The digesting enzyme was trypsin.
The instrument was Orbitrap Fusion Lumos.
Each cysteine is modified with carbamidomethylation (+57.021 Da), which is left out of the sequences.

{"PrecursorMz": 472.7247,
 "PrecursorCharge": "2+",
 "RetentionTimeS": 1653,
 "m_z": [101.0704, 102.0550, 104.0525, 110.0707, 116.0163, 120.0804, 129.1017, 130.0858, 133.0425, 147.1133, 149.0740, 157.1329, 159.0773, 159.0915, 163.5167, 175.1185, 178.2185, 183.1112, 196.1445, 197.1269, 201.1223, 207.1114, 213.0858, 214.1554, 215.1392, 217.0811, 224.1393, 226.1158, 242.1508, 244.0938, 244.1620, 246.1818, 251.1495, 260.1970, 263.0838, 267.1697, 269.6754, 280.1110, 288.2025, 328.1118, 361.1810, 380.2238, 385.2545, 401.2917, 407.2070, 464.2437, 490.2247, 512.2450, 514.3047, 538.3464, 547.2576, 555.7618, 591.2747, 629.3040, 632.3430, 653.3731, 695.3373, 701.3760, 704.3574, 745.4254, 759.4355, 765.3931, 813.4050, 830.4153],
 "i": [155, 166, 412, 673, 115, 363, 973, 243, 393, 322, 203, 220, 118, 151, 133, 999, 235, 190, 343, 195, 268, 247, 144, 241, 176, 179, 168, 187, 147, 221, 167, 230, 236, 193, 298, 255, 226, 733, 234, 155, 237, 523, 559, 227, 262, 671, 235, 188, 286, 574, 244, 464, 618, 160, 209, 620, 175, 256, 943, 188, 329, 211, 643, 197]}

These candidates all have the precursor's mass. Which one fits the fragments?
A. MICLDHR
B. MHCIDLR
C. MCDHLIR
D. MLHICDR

Option C: MCDHLIR. Matched b and y ions: 3 for A, 4 for B, 8 for C and 3 for D.

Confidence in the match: very strong, 99%
Ion assignments: Imm-M 104.0525 | Imm-H 110.0707 | Imm-C(cam) 133.0425 | y1 175.1185 | y4++ 269.6754 | y2 288.2025 | y3 401.2917 | y6++ 407.2070 | y4 538.3464 | y5 653.3731 | y6 813.4050